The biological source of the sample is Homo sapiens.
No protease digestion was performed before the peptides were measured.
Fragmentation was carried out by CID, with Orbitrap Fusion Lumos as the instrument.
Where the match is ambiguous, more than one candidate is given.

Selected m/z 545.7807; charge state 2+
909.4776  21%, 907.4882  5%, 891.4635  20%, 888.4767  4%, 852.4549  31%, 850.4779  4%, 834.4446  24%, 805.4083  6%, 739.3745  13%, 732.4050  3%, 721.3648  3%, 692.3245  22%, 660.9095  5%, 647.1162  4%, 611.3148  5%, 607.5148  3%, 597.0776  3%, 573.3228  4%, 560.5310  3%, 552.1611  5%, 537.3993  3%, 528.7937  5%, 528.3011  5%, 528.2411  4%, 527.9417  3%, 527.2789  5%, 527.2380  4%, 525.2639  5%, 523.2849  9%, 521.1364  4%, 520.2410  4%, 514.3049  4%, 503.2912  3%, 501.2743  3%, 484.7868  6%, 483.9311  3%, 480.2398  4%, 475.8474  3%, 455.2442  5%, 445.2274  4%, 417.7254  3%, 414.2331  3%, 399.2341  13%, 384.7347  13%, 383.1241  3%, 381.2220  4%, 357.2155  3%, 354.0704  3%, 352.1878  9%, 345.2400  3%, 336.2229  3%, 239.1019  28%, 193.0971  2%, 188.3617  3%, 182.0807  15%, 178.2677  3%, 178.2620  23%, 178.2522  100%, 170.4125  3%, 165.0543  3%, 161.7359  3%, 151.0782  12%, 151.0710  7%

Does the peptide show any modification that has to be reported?
No modification to report.

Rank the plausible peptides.
ERIPDQLGY
Posterior probability: 99%
Runners-up: n/a

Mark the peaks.
182.0807: y1, 239.1019: y2, 352.1878: y3, 381.2220: b3-H2O, 399.2341: b3, 417.7254: b7-H2O^2, 455.2442: b8^2, 480.2398: y4, 611.3148: b5, 692.3245: y6, 721.3648: b6-H2O, 739.3745: b6, 805.4083: y7, 834.4446: b7-H2O, 852.4549: b7, 891.4635: b8-H2O, 909.4776: b8

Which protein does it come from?
Ragulator complex protein LAMTOR4 (LAMTOR4, Q0VGL1), residues 10 to 18.

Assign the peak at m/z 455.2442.
m/z 455.2442 is identified as b8^2, representing the first 8 residues (ERIPDQLG), charge 2+.

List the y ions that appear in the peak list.
y1, y2, y3, y4, y6 and y7.